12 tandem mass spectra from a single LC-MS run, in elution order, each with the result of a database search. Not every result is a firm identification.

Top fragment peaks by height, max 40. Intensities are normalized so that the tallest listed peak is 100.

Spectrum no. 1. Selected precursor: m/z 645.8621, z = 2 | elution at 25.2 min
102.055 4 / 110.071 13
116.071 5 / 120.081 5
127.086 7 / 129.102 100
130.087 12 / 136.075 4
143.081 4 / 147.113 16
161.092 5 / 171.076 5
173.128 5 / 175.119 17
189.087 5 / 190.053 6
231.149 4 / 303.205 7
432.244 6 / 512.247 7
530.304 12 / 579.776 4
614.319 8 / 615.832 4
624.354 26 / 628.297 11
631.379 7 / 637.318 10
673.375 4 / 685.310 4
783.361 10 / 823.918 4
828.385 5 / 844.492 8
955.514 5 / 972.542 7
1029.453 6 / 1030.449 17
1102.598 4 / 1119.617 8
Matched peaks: no assignments
Peptide: not identified

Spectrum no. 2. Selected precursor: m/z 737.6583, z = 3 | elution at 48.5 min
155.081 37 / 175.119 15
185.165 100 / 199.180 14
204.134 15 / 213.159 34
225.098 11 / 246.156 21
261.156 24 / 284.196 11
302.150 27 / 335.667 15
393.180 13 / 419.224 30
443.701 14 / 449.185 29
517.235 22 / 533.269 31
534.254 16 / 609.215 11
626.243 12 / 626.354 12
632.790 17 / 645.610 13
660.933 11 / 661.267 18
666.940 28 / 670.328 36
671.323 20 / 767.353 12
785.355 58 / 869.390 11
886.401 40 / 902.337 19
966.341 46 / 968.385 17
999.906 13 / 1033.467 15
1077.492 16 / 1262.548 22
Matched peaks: {"y2 +GK": 204.13, "y3 +G": 261.16, "y5 +GT": 419.22, "y6 +N": 533.27, "y7 +H": 670.33, "y7++": 335.67, "y8 +N[Deamidated]": 785.36, "y8++": 393.18, "y9 +T": 886.40, "y9++": 443.70, "y10 +F": 1033.47, "y10++": 517.24, "y13 +GGD": 1262.55, "y19++": 999.91, "y19+++": 666.94, "b2 +VI": 213.16, "a2": 185.17, "int PG": 155.08, "int PGF": 302.15, "int PGFM[Oxidation]": 449.19, "int PGFM[Oxidation]C[Carbamidomethyl]": 609.22}
Peptide: VIPGFM[Oxidation]C[Carbamidomethyl]QGGDFTN[Deamidated]HNGTGGK [65%]; or VIPGFM[Oxidation]C[Carbamidomethyl]QGGDFTNHN[Deamidated]GTGGK [25%]; or VIP[Oxidation]GFMC[Carbamidomethyl]QGGDFTN[Deamidated]HNGTGGK [10%]
Localization is not certain.

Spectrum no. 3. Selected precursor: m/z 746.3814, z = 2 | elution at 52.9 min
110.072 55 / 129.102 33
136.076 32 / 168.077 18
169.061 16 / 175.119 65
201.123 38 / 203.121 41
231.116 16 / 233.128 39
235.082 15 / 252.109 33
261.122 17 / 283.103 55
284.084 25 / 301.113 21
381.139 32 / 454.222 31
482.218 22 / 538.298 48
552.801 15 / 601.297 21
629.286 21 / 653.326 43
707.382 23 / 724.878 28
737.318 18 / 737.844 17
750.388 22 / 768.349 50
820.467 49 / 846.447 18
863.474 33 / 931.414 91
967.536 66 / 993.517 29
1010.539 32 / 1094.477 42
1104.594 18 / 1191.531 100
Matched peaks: {"y1 +R": 175.12, "y5": 750.39, "y6 +I": 863.47, "y7 +F": 1010.54, "b2 +MV": 231.12, "b4 +NH": 482.22, "b5 +F": 629.29, "y6-NH3": 846.45, "y7-NH3": 993.52, "a2": 203.12, "a4": 454.22, "imm(H)": 110.07}
Peptide: MVNHFIQEFK[Carbamyl]R [80%]; or other [20%]

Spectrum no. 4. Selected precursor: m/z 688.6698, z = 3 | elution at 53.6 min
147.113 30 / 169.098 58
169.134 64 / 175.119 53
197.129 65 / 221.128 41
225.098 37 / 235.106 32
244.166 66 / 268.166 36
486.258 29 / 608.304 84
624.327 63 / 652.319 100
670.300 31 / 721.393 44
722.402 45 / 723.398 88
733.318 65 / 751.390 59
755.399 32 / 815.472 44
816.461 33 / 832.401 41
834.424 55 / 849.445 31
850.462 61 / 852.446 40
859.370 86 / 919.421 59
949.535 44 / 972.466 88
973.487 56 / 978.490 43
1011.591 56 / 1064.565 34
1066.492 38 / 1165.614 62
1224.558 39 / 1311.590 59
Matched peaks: {"y1 +R": 175.12, "y5": 733.32, "y7 +SV": 919.42, "y8 +F": 1066.49, "y10 +SA": 1224.56, "y11 +S": 1311.59, "b2 +AP": 169.10, "b3 +V": 268.17}
Peptide: APVIFSHSSAFSVC[Carbamidomethyl]NHFR picked at isotope +1 [99%]
PTMs: carbamidomethylation on C14; Calculated mass: 2061.9843 Da; Stretches of unproven order: A1-P2, I4-H7, S9-A10, S12-V13, C14-F17

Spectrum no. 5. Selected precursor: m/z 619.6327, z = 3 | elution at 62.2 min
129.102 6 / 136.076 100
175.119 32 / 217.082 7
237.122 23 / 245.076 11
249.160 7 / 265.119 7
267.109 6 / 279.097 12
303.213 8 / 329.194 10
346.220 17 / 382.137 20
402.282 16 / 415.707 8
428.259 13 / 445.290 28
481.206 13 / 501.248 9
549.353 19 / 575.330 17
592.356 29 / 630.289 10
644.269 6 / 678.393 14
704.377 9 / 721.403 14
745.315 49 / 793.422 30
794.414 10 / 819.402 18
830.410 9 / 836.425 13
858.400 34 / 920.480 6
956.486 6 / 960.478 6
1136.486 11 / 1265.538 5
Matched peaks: {"y1 +R": 175.12, "y2 +K[Carbamyl]": 346.22, "y3 +V": 445.29, "y4 +F": 592.36, "y5 +E": 721.40, "y6 +D": 836.43, "b2 +TY": 265.12, "b4 +VH": 501.25, "b5 +E": 630.29, "b6 +D": 745.32, "b7 +I": 858.40, "b9 +YD": 1136.49, "b10 +E": 1265.54, "y2-NH3": 329.19, "y3-NH3": 428.26, "y4-NH3": 575.33, "y5-NH3": 704.38, "y6-NH3": 819.40, "a2": 237.12, "a7": 830.41, "int ED-CO": 217.08, "int ED": 245.08, "int HE": 267.11, "int YD": 279.10, "int HED": 382.14, "int VHED": 481.21, "imm(Y)": 136.08}
Peptide: TYVHEDIYDEFVK[Carbamyl]R [90%]
PTMs: carbamylation on K13; Calculated mass: 1855.8741 Da; Mass error: +1.2 ppm; Stretches of unproven order: T1-Y2, V3-H4

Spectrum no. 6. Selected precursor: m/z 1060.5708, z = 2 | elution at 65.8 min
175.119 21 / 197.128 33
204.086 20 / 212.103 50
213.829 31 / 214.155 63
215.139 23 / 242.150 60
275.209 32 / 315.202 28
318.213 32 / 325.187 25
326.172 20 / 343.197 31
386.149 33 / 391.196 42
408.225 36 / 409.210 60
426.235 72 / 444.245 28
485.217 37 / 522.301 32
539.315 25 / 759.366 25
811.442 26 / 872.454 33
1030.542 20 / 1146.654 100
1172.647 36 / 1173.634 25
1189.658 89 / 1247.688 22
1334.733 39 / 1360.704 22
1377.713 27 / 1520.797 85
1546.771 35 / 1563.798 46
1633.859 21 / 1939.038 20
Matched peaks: no assignments
Peptide: not identified

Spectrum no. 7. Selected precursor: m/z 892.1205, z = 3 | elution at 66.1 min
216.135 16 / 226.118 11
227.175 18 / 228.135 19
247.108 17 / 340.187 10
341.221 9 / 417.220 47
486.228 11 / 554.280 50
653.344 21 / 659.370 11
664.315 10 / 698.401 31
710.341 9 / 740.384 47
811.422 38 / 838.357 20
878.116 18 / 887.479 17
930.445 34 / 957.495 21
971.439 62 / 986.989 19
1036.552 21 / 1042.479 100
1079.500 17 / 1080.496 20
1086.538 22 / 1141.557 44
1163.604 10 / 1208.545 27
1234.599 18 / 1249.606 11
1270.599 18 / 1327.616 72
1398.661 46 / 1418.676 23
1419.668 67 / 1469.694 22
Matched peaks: {"y4": 417.22, "y5 +H": 554.28, "y6 +V": 653.34, "y7 +S": 740.38, "y8 +A": 811.42, "y9 +C[Carbamidomethyl]": 971.44, "y9++": 486.23, "y10 +A": 1042.48, "y11 +V": 1141.56, "y12 +E": 1270.60, "y13 +G": 1327.62, "y13++": 664.32, "y14 +A": 1398.66, "y15 +A": 1469.69, "y19++": 930.45, "y20++ +I": 986.99, "b2 +SK": 216.14, "int IGG": 228.14, "int IGGL": 341.22}
Peptide: SKK[Carbamyl]DTVIGGLYAAGEVAC[Carbamidomethyl]ASVHGANR [80%]; or SK[Carbamyl]KDTVIGGLYAAGEVAC[Carbamidomethyl]ASVHGANR [10%]
Localization is not certain.
From protein: succinate dehydrogenase (DPMN_021450, A0A9D4NM66); Location: 19-44; Species: Dreissena polymorpha

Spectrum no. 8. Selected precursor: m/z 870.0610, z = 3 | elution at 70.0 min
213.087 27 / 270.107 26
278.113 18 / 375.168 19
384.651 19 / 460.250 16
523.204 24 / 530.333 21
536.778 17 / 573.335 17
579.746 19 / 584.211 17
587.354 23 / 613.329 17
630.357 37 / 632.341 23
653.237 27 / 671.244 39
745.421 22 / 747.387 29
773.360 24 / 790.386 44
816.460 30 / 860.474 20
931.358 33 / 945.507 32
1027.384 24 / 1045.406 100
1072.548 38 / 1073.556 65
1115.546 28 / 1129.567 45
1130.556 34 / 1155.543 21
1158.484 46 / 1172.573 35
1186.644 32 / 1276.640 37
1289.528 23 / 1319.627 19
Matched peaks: no assignments
Peptide: no peptide assigned

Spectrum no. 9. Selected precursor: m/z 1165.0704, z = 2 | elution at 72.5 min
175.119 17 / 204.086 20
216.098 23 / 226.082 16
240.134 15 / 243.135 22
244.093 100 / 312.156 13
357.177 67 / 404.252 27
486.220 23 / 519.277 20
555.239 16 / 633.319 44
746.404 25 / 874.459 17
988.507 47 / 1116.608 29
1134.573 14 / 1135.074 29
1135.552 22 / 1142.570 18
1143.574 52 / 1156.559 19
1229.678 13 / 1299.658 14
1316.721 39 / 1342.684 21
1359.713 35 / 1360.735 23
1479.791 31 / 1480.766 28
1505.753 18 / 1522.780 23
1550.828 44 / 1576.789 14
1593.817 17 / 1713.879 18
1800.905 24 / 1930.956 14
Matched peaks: no assignments
Peptide: unidentified

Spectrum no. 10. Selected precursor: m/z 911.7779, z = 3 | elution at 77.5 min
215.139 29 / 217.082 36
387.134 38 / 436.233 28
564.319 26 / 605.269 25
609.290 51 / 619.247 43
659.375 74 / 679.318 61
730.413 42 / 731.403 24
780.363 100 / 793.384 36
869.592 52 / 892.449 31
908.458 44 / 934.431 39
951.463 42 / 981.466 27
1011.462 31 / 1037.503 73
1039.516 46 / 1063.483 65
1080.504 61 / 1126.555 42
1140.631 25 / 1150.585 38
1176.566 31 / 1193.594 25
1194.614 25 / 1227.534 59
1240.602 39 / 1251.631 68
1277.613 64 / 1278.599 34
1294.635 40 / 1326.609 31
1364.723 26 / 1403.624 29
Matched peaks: {"y3 +NFR": 436.23, "y5 +NE": 679.32, "y6 +T": 780.36, "y7 +K[Carbamyl]": 951.46, "y8 +E": 1080.50, "y9 +I": 1193.59, "y10 +T": 1294.64, "b2 +TD": 217.08, "b5 +TKY": 609.29, "b9": 981.47, "b11 +MD": 1227.53, "b12 +V": 1326.61, "y7-NH3": 934.43, "y8-NH3": 1063.48, "y9-NH3": 1176.57, "y10-NH3": 1277.61, "b11-H2O++": 605.27, "int IT": 215.14}
Peptide: TDTKYPAGFMDVITIEK[Carbamyl]TNENFR [90%]
PTMs: carbamylation on K17; Calculated mass: 2732.3116 Da; Mass error: +0.1 ppm; Stretches of unproven order: T1-D2, T3-Y5, P6-F9, M10-D11, N19-E20, N21-R23

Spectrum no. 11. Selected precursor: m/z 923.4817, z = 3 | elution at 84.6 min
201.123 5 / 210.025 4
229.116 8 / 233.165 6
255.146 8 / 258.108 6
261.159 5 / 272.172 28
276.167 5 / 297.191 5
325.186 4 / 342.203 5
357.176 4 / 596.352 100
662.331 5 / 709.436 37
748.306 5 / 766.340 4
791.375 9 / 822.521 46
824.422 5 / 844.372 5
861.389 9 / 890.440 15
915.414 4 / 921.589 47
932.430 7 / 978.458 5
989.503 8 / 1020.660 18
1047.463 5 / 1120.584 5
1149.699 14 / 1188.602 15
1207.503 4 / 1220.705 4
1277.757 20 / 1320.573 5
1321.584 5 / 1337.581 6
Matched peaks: no assignments
Peptide: no reliable match

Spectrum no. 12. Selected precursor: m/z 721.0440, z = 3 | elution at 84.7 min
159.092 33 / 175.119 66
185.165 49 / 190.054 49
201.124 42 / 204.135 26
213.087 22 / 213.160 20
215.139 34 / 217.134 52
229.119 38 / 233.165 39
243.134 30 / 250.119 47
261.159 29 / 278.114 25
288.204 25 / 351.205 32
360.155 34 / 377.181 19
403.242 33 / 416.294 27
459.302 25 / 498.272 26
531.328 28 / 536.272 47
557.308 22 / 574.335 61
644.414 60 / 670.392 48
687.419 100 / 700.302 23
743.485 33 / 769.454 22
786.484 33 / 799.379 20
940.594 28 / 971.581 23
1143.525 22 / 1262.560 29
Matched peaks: {"y1 +R": 175.12, "y2 +L": 288.20, "y3 +K[Carbamyl]": 459.30, "y4 +D": 574.34, "y5 +L": 687.42, "y6 +V": 786.48, "b2 +LF": 261.16, "b12": 1262.56, "y4-NH3": 557.31, "y5-NH3": 670.39, "y6-NH3": 769.45, "a2": 233.17}
Peptide: LFEGEGGQESLDLVLDK[Carbamyl]LR [40%]; or other [60%]

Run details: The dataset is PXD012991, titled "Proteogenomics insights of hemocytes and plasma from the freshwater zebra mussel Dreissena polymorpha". This sample is of Dreissena polymorpha origin. Protein digestion was performed with trypsin. What were the spectra measured on? Q Exactive.